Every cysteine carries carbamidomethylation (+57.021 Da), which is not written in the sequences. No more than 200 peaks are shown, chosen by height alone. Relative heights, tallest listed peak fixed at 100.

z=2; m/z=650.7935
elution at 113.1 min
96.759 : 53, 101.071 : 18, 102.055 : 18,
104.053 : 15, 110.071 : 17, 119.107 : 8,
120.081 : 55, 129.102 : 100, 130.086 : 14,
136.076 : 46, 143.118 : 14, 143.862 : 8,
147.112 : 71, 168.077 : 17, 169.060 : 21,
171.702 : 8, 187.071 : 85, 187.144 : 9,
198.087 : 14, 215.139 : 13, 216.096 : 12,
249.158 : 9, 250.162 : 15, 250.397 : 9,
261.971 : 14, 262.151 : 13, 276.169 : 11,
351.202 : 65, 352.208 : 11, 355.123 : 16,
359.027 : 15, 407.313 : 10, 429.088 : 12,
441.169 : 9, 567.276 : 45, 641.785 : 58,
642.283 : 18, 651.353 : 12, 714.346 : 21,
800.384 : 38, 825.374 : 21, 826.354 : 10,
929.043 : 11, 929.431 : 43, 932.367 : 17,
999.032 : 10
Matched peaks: 147.112 [y1 +K], 351.202 [y3 +GF], 567.276 [y5 +TD], 714.346 [y6 +F], 929.431 [y8 +SQ], 129.102 [y1-H2O], 130.086 [y1-NH3], 276.169 [y2-H2O], 825.374 [y7-NH3], 168.077 [b2-H2O], 169.060 [b2-NH3], 355.123 [b4-NH3], 441.169 [b5-H2O], 932.367 [b9-H2O], 101.071 [a1], 641.785 [p-H2O++], 187.071 [internal GE], 198.087 [internal SQ-H2O], 216.096 [internal SQ], 102.055 [immonium E], 120.081 [immonium F], 352.208 [y3 13C], 642.283 [p-H2O++ 13C]
Rank 1: QGGESQFTDGFK
Confidence: 0.90
Modifications: none; Chemical formula: C56H81N15O21; Precursor error: -0.5 ppm; Explained intensity: 67%; Backbone bonds with an ion: 5 of 11; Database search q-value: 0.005; Precursor neutral mass: 1299.572 Da

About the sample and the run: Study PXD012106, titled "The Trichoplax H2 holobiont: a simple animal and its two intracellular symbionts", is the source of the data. The sample under study is from Trichoplax sp. H2. The sample: material: whole animals. Digested with trypsin. Setup: Q Exactive, HCD.